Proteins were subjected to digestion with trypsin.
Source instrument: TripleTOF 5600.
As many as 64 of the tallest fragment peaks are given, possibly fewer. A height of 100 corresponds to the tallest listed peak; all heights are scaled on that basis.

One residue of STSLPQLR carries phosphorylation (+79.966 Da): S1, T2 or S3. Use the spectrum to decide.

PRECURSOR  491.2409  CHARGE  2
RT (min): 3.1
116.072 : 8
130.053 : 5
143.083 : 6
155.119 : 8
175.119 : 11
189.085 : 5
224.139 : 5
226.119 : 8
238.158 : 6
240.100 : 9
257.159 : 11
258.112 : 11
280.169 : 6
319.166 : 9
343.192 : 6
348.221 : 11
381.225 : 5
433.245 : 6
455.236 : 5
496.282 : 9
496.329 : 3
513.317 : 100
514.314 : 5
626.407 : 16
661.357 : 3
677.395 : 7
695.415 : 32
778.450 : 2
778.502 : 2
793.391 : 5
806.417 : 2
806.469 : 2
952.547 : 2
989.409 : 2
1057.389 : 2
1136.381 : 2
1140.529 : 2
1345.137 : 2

Checked against b2 at 189.085 and y6 at 793.391: S3 fits, no fit for T2. Ion(s) b2 at 189.085 and y6 at 793.391: match for S3, no match for S1. Localized to S3: STS(ph)LPQLR.

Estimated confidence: secure
Assigned peaks: y1 (175.119), y4 (513.317), y4^2 (257.159), y5 (626.407), y6 (793.391), b2 (189.085), y4-NH3 (496.282), y6-H3PO4 (695.415), b3-H3PO4 (258.112), int. PQ (226.119)